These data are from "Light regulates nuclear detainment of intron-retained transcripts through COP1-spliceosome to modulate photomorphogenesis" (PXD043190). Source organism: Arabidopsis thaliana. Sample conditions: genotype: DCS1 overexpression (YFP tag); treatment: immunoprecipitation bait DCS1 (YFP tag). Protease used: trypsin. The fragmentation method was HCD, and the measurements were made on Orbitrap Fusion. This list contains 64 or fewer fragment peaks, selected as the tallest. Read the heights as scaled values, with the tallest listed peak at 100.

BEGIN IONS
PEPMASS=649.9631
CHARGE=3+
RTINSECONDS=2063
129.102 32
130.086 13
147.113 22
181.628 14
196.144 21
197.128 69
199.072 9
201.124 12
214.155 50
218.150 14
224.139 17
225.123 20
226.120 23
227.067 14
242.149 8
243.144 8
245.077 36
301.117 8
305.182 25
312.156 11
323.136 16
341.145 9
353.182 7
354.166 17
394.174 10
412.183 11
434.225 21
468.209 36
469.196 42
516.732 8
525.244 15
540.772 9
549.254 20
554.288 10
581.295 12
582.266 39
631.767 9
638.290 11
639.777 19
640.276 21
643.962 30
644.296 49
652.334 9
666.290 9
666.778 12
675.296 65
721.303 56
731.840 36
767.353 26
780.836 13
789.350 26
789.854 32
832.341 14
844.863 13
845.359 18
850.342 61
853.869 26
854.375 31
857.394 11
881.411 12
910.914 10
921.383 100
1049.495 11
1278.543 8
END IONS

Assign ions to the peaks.
147.113 -> y1 +K | 218.150 -> y2 +A | 305.182 -> y3 +S | 434.225 -> y4 +E | 549.254 -> y5 +D | 721.303 -> y7 +GD | 850.342 -> y8 +E | 921.383 -> y9 +A | 525.244 -> y10^2 +K | 582.266 -> y11^2 +N | 1278.543 -> y12 +D | 639.777 -> y12^2 | 675.296 -> y13^2 +A | 731.840 -> y14^2 +I | 789.350 -> y15^2 +D | 853.869 -> y16^2 +E | 242.149 -> b2 +QL | 129.102 -> y1-18 | 130.086 -> y1-17 | 201.124 -> y2-17 | 832.341 -> y8-18 | 516.732 -> y10-17^2 | 666.290 -> y13-18^2 | 666.778 -> y13-17^2 | 780.836 -> y15-17^2 | 844.863 -> y16-18^2 | 845.359 -> y16-17^2 | 224.139 -> b2-18 | 225.123 -> b2-17 | 353.182 -> b3-18 | 354.166 -> b3-17 | 468.209 -> b4-18 | 469.196 -> b4-17 | 581.295 -> b5-18 | 652.334 -> b6-18 | 767.353 -> b7-18 | 881.411 -> b8-18 | 540.772 -> b10-18^2 | 214.155 -> a2 | 643.962 -> prec-18^3 | 644.296 -> prec-17^3 | 227.067 -> int(ED-18) | 243.144 -> int(NK) | 245.077 -> int(ED) | 301.117 -> int(ADN) | 640.276 -> y12^2 M+1 | 789.854 -> y15^2 M+1 | 854.375 -> y16^2 M+1

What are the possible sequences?
QLEDIADNKAEGDDESAK
How sure: confident

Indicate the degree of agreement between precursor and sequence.
The computed m/z is 649.9641; the error is therefore -1.6 ppm.

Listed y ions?
y1, y2, y3, y4, y5, y7, y8, y9, y10, y11, y12, y13, y14, y15 and y16.